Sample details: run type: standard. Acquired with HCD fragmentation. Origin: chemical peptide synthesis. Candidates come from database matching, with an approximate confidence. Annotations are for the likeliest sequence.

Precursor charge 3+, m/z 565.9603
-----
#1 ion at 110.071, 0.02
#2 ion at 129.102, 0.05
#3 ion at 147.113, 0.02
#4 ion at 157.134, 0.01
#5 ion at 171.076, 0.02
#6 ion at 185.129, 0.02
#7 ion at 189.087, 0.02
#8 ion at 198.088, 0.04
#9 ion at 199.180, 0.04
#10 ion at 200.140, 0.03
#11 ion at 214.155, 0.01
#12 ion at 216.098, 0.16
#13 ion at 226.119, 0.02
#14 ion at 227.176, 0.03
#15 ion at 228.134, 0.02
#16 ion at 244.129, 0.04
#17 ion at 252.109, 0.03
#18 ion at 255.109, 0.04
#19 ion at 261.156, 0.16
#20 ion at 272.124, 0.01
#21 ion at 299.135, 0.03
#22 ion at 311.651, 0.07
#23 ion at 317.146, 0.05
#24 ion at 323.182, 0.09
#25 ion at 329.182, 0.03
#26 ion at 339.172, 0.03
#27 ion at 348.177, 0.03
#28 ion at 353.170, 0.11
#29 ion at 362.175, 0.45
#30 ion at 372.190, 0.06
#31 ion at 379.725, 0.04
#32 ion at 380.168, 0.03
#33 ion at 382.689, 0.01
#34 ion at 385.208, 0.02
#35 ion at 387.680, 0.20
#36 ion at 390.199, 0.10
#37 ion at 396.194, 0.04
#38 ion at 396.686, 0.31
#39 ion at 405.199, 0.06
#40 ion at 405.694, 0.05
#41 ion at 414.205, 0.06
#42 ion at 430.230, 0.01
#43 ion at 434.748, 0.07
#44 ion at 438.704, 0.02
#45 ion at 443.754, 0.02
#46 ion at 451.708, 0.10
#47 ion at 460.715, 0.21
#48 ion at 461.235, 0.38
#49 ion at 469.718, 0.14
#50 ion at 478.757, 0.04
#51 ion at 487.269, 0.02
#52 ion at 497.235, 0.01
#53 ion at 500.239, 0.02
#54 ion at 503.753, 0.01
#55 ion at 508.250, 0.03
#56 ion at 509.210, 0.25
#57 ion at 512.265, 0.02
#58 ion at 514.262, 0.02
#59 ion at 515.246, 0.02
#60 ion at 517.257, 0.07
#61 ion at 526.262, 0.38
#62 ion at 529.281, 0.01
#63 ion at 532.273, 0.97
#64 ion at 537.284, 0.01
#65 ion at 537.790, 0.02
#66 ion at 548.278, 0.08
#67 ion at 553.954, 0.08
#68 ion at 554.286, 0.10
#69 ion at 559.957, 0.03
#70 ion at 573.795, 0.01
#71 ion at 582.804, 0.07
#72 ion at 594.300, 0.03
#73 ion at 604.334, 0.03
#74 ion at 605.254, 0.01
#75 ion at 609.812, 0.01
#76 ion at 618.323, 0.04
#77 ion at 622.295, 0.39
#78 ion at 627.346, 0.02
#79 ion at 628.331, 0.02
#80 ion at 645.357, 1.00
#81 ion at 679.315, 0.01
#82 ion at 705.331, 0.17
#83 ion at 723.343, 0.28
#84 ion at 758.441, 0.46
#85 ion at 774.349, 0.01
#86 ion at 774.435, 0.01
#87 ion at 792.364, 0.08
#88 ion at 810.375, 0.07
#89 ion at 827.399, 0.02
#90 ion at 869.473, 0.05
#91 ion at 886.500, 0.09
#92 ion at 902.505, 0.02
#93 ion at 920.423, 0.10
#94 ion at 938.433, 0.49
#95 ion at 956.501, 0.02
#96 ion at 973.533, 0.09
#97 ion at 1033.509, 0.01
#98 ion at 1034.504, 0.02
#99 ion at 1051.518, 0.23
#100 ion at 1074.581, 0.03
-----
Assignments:
ion	m/z
H immonium	110.07
y1-H2O+	129.10
y1+	147.11
internal-LA-CO	157.13
internal-TS-H2O	171.08
internal-LA	185.13
internal-TS	189.09
internal-SQ-H2O	198.09
internal-LL-CO	199.18
internal-SQ	216.10
internal-LL	227.18
y2-NH3+	244.13
b2+	252.11
b4++	255.11
y2+	261.16
internal-AAE	272.12
internal-TSQ-H2O	299.14
b5++	311.65
internal-TSQ	317.15
y6++	323.18
internal-SQL	329.18
b6-H2O++	353.17
b6++	362.18
y3-H2O+	372.19
y7++	379.73
b3+	380.17
internal-LAAE	385.21
y3+	390.20
b7-H2O++	396.69
b7++	405.69
internal-LTSQ	430.23
y8-H2O++	434.75
y8++	443.75
b8-H2O++	460.72
y4+	461.24
b8++	469.72
y9-NH3++	478.76
y9++	487.27
b4+	509.21
y5-H2O+	514.26
y5-NH3+	515.25
b9-H2O++	517.26
b9++	526.26
y10-NH3++	529.28
y5+	532.27
y10++	537.79
precursor-H2O+++	559.96
b10-H2O++	573.80
b10++	582.80
a5+	594.30
b11-NH3++	609.81
b11++	618.32
b5+	622.30
y6-H2O+	627.35
y6-NH3+	628.33
y6+	645.36
b6-H2O+	705.33
b6+	723.34
y7+	758.44
b7-H2O+	792.36
b7+	810.38
y8-NH3+	869.47
y8+	886.50
b8-H2O+	920.42
b8+	938.43
y9-NH3+	956.50
y9+	973.53
b9-H2O+	1033.51
b9+	1051.52
y10+	1074.58
Plausible peptides:
1. HNQELTSQLLAAENK - almost certain
PTMs: none | Elemental formula: C71H118N22O26 | Monoisotopic mass: 1694.8588 Da | Bonds covered: 13 of 14 | Stretches of unproven order: H1-N2